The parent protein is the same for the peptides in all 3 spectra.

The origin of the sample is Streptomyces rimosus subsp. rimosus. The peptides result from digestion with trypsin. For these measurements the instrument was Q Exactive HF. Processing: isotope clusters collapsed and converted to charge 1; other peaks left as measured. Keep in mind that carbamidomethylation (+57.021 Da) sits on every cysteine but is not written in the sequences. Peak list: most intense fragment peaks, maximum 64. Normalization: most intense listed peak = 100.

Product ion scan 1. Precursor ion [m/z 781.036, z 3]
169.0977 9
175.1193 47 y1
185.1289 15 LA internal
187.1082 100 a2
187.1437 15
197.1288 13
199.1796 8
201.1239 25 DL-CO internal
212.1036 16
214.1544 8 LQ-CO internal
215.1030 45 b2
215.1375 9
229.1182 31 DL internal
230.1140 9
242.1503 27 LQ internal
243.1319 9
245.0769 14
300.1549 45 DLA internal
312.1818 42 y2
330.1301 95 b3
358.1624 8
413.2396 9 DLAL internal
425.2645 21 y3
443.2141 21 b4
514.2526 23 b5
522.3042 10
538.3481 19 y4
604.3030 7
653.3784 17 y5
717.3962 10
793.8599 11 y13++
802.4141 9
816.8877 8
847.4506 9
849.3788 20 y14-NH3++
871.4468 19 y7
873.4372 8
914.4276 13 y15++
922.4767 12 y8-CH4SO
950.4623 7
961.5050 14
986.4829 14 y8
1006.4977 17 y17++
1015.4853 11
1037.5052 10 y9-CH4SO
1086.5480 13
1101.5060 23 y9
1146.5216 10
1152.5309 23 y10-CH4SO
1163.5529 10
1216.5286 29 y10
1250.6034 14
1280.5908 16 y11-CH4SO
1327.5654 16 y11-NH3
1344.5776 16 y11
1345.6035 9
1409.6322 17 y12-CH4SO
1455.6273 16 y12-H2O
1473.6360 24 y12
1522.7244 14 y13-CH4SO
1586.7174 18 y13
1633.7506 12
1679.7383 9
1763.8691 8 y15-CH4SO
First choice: DVDLALQLEQDDDAM(ox)DLLHR
Match probability: 0.99

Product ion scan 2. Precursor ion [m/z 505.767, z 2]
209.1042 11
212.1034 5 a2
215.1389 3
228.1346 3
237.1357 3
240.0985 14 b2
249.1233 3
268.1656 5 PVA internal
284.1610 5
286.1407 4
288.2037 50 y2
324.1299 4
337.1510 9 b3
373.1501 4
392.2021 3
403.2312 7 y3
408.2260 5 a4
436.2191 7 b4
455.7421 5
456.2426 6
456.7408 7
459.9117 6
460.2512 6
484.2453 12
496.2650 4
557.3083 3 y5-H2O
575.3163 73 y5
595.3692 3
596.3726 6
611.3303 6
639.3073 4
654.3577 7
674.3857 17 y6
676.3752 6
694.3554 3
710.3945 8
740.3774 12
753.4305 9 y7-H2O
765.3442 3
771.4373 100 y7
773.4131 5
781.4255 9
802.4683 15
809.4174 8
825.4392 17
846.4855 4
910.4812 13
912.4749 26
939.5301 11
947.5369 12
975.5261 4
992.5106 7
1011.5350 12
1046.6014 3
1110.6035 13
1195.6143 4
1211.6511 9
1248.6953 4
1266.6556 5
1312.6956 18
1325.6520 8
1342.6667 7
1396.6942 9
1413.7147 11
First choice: (pyro)-QQPVATDLR
Match probability: 0.99

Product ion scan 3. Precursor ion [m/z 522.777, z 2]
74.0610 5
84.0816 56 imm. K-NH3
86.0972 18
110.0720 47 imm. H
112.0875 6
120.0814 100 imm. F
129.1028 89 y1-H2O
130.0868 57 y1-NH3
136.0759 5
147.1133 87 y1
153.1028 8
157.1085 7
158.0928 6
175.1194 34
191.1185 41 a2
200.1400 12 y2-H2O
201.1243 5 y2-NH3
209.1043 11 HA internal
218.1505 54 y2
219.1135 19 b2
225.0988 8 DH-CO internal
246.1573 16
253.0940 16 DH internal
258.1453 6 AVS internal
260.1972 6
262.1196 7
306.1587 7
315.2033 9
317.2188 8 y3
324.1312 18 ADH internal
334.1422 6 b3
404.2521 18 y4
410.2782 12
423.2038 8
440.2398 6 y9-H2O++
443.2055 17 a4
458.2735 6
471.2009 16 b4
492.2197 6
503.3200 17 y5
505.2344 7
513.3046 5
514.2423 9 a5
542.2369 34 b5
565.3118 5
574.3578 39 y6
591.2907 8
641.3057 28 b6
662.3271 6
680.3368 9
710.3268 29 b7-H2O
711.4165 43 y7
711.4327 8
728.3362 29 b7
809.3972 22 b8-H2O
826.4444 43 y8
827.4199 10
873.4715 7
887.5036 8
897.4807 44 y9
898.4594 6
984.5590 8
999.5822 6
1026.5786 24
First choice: FADHAVSVAK
Match probability: 0.99

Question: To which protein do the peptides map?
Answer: Phosphate-specific transport system accessory protein PhoU (SRIMR7_16395, A0ABY3Z0C0).

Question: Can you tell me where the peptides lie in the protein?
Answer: QQPVATDLR (70-78), DVDLALQLEQDDDAMDLLHR (143-162), FADHAVSVAK (193-202).

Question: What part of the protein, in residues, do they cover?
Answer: That is 39 of 225 residues, so 17%.